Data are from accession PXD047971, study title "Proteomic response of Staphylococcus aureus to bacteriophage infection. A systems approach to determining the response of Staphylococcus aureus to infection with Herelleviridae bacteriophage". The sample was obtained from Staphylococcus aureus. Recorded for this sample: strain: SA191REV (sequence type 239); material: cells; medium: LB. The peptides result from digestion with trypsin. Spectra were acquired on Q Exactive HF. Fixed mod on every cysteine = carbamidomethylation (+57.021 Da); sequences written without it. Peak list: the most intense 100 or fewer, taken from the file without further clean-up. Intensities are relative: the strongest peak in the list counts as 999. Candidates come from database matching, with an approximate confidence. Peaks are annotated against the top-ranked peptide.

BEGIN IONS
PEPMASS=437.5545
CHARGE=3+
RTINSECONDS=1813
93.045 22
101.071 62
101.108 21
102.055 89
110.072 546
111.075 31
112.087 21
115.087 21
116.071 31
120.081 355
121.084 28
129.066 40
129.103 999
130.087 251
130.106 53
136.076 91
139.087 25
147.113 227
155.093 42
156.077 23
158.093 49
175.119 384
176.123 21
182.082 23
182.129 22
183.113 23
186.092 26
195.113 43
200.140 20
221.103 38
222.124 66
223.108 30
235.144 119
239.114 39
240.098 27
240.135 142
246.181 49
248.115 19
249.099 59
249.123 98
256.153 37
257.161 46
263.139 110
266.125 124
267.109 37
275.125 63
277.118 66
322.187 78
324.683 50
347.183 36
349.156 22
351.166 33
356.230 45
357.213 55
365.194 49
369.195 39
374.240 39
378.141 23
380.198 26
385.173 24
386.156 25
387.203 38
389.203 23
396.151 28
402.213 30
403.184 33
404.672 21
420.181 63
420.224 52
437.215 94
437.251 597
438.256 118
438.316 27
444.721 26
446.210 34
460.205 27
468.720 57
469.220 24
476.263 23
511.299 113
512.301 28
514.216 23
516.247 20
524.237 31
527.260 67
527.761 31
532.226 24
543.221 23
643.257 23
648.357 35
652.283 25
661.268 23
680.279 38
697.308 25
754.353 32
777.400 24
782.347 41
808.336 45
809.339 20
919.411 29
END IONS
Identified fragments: 129.103 (y1-H2O); 110.072 (immonium H); 120.081 (immonium F); 130.087 (y1-NH3); 147.113 (y1); 240.135 (b2-H2O); 511.299 (y4); 102.055 (a1); 527.260 (y8(2+)); 101.071 (immonium Q); 357.213 (y3-NH3); 130.106 (y1-H2O+i); 324.683 (y5(2+)); 365.194 (int HQV); 246.181 (y2); 356.230 (y3-H2O); 782.347 (b6-H2O); 374.240 (y3); 387.203 (b3-H2O); 256.153 (y4(2+)); 648.357 (y5); 403.184 (int HHQ); 527.761 (y8(2+)+i); 111.075 (immonium H+i); 524.237 (b8-H2O(2+)); 919.411 (b7-H2O); 121.084 (immonium F+i); 512.301 (y4+i); 396.151 (int EEH); 460.205 (b7-H2O(2+)); 444.721 (y7-H2O(2+)); 380.198 (y6-H2O(2+)); 777.400 (y6); 532.226 (int EHHQ); 543.221 (int FEEH); 378.141 (int EEH-H2O); 389.203 (y6(2+)); 101.108 (immonium K); 516.247 (b4-H2O)
Proposed peptide: EKFEEHHQVK, 99%
Elemental formula: C58H87N17O18; Explained intensity: 52%; Bonds covered: 7 of 9; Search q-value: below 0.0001; From protein: ATP-dependent Clp protease ATP-binding subunit ClpL (clpL, Q99R88); Protein's organism: Staphylococcus aureus